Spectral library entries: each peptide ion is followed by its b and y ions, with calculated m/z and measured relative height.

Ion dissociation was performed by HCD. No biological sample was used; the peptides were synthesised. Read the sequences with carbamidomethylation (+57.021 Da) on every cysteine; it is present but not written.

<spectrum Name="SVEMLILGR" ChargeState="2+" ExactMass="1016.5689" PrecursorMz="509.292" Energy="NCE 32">
<mz>175.119 187.108 232.140 316.150 345.224 447.191 458.309 571.393 702.433 831.476</mz>
<y>100 440 140 210 270 50 400 420 430 1000</y>
<ion>"y1" "b2" "y2" "b3" "y3" "b4" "y4" "y5" "y6" "y7"</ion>
</spectrum>

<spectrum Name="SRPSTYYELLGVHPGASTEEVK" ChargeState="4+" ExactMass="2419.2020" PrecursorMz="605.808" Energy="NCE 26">
<mz>147.113 244.140 246.181 346.677 428.203 441.902 459.232 479.596 492.725 527.762 529.273 549.267 576.965 577.296 605.314 605.809 662.349 692.336 718.891 783.412 820.405 855.400 864.939 917.457 984.442 1054.516 1097.526</mz>
<y>20 30 50 30 100 20 40 20 200 90 120 120 30 70 10 1000 590 360 430 290 20 110 130 230 220 20 90</y>
<ion>"y1" "b2" "y2" "y6++" "b7++" "y13+++" "y9++" "y14+++" "b8++" "y10++" "b5" "b9++" "y16+++" "y11++" "y5" "b10++" "y13++" "b6" "y14++" "y15++" "y8" "b7" "b16++" "y9" "b8" "y10" "b9"</ion>
</spectrum>

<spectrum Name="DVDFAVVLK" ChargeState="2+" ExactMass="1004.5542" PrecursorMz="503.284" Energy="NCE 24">
<mz>147.113 215.103 260.197 330.130 359.265 458.334 529.371 548.235 647.304 676.439 791.466</mz>
<y>20 290 30 100 40 40 110 20 10 170 1000</y>
<ion>"y1" "b2" "y2" "b3" "y3" "y4" "y5" "b5" "b6" "y6" "y7"</ion>
</spectrum>

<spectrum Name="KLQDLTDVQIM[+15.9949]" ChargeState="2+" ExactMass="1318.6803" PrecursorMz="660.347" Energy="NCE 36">
<mz>166.053 242.186 279.137 370.245 407.196 407.719 485.272 598.356 699.404 814.430 913.499 1041.557 1154.642</mz>
<y>1000 30 500 100 20 10 120 90 70 480 200 180 10</y>
<ion>"y1" "b2" "y2" "b3" "y3" "b7++" "b4" "b5" "b6" "b7" "b8" "b9" "b10"</ion>
</spectrum>

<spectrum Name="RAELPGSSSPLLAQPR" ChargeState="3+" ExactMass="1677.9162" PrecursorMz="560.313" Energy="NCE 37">
<mz>175.119 272.172 284.166 312.677 356.193 357.188 397.748 400.230 470.272 471.267 548.293 567.325 584.352 624.346 697.436 711.378 794.488 798.410 881.520 885.442 968.552 1095.579</mz>
<y>150 210 80 40 90 210 180 150 780 880 20 30 1000 400 450 240 980 130 100 280 50 90</y>
<ion>"y1" "y2" "b5++" "b6++" "b7++" "b3" "y7++" "y3" "b4" "y4" "b11++" "b5" "y5" "b6" "y6" "b7" "y7" "b8" "y8" "b9" "y9" "b11"</ion>
</spectrum>

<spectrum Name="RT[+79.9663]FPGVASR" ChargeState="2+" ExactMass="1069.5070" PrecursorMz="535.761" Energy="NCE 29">
<mz>175.119 262.151 293.669 333.188 338.122 485.191 489.278 586.331 733.399 738.333 809.371 896.403</mz>
<y>320 50 30 90 630 100 40 710 1000 120 100 160</y>
<ion>"y1" "y2" "y6++" "y3" "b2" "b3" "y5" "y6" "y7" "b6" "b7" "b8"</ion>
</spectrum>

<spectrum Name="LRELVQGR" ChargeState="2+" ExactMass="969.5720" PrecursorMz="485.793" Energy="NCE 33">
<mz>175.119 232.140 270.192 360.199 399.235 429.251 459.267 512.319 572.352 611.388 701.394 739.446 796.468</mz>
<y>500 120 160 230 130 190 350 240 390 490 1000 280 200</y>
<ion>"y1" "y2" "b2" "y3" "b3" "y7++" "y4" "b4" "y5" "b5" "y6" "b6" "b7"</ion>
</spectrum>

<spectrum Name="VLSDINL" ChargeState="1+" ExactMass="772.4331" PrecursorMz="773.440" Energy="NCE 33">
<mz>213.160 246.145 300.192 359.229 415.219 528.303 561.288 642.346</mz>
<y>720 320 160 70 1000 130 20 50</y>
<ion>"b2" "y2" "b3" "y3" "b4" "b5" "y5" "b6"</ion>
</spectrum>

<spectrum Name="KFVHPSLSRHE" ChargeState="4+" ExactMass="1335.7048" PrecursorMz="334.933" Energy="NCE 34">
<mz>148.060 221.114 256.653 264.630 275.812 276.171 285.119 321.172 321.498 348.695 354.521 364.688 375.239 403.544 413.214 441.220 481.744 512.298 528.253 531.278 641.337 696.383 728.369 825.421</mz>
<y>430 30 50 70 430 20 320 200 290 230 40 560 150 50 860 100 180 110 890 30 410 60 1000 500</y>
<ion>"y1" "y3++" "b4++" "y4++" "y7+++" "b2" "y2" "y5++" "y8+++" "b6++" "y9+++" "y6++" "b3" "y10+++" "y7++" "y3" "y8++" "b4" "y4" "y9++" "y5" "b6" "y6" "y7"</ion>
</spectrum>

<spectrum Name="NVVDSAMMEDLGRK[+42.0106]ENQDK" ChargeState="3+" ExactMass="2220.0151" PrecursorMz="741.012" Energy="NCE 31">
<mz>147.113 214.119 262.140 313.187 428.214 504.241 565.302 622.815 633.284 687.336 752.857 818.377 853.895 897.411 954.925 1004.459 1016.512 1129.596 1244.623 1373.666 1504.706</mz>
<y>160 410 70 90 30 70 120 30 20 80 180 210 210 380 660 1000 80 130 40 100 140</y>
<ion>"y1" "b2" "y2" "b3" "b4" "y4" "y9++" "y10++" "y5" "y11++" "y12++" "y13++" "y14++" "y15++" "y16++" "y17++" "y8" "y9" "y10" "y11" "y12"</ion>
</spectrum>